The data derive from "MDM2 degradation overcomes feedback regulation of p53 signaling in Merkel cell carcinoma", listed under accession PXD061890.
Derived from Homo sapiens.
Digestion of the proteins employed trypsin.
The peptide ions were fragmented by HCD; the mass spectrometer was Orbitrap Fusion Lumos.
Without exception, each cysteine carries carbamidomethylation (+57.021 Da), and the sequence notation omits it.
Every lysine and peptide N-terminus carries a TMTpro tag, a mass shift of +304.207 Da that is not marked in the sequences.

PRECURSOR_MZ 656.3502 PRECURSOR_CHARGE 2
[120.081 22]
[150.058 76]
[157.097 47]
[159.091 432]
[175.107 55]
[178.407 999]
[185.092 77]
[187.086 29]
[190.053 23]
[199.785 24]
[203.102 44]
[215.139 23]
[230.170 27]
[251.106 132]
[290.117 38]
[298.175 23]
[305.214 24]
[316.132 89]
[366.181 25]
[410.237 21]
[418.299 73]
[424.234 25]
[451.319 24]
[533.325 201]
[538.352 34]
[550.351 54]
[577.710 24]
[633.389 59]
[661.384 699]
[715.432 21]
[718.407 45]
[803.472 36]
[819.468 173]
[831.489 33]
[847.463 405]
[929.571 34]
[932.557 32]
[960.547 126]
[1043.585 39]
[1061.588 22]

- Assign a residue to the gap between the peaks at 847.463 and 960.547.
  The peaks are 113.084 apart, matching leucine or isoleucine (L/I) with residue mass 113.084.

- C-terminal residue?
  That is methionine (M).

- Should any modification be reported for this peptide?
  No.

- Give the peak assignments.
  150.058: y1, 159.091: W immonium, 175.107: int TT-CO, 185.092: int TT-H2O, 203.102: int TT, 215.139: int LT, 251.106: y2, 305.214: intact tag, 418.299: b1, 533.325: b2, 633.389: a3, 661.384: b3, 819.468: a4, 847.463: b4, 932.557: a5, 960.547: b5, 1043.585: b6-H2O, 1061.588: b6

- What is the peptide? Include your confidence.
  LDQWLTTM (prob. 99%)

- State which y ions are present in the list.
  y1 and y2.

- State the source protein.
  Alpha-soluble NSF attachment protein (NAPA, P54920), residues 272 to 279; it is shared, with other genes numbering 1.

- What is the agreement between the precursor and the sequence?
  Theoretical m/z 656.3505; mass error -0.5 ppm.

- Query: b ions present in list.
  b1, b2, b3, b4, b5 and b6.